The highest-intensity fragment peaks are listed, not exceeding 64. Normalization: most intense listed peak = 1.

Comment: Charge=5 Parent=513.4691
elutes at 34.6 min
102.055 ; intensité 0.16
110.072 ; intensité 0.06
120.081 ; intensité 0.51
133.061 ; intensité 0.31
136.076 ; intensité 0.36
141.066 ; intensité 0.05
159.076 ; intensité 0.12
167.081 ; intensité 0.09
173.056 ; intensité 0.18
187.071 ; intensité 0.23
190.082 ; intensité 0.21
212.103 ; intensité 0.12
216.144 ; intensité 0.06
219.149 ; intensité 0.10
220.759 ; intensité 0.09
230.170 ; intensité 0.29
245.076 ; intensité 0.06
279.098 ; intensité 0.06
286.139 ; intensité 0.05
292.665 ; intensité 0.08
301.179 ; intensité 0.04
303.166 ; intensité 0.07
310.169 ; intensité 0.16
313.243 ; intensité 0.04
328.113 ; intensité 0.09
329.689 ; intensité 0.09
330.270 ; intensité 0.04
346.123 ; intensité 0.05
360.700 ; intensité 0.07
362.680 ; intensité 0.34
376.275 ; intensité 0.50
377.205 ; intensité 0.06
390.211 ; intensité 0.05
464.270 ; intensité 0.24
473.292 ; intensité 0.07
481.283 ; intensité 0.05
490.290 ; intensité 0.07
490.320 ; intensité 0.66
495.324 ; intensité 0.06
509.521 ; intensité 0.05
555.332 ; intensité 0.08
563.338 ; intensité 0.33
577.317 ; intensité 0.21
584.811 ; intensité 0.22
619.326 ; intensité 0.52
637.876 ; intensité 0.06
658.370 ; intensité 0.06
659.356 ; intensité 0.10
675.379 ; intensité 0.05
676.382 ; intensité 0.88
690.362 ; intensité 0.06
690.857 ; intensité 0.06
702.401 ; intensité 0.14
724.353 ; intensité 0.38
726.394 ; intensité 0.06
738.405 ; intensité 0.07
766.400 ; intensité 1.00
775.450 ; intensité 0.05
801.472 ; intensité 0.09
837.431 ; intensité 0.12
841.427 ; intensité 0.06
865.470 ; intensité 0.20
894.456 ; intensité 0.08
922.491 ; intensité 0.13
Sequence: [TMT6plex]-YAVYDETIPNPTDENVHK[TMT6plex]
ID confidence: 0.90
PTMs: a TMT 6/10/11-plex tag on the N-terminus and a TMT 6/10/11-plex tag on K18
Elemental formula: C109[13C]8H177N25[15N]2O37
Theoretical neutral mass: 2562.3008 Da
Matched intensity: 24%
Organism: Oceanidesulfovibrio marinus
Stretches of unproven order: Y1-A2, E6-I8, P9-N10, P11-H17
Assignments: 102.055 [imm E], 110.072 [imm H], 136.076 [imm Y], 230.170 [whole tag], 328.113 [internal DET-H2O], 346.123 [internal DET], 376.275 [y1+], 390.211 [y8+++], 464.270 [b2+], 495.324 [y2-H2O+], 563.338 [b3+], 584.811 [y8++], 690.362 [y10++], 726.394 [b4+], 841.427 [b5+]
Further peaks fit a co-eluting peptide: [TMT6plex]-M[Oxidation]LEFVGENK[TMT6plex] [z=3] - 490.290 [b2+], 490.320 [y2+], 676.382 [y4+], 766.400 [b4+], 775.450 [y5+], 865.470 [b5+], 922.491 [b6+]

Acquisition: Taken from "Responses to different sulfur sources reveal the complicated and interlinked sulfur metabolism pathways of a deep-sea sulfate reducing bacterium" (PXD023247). organism=Oceanidesulfovibrio marinus. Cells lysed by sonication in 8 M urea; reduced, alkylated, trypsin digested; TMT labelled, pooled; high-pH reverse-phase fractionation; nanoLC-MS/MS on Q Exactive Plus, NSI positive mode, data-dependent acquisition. Sample conditions: run type: fraction series; strain: CS1; material: cells. Protease used: trypsin. Mass spectrometer Q Exactive Plus, fragmentation HCD.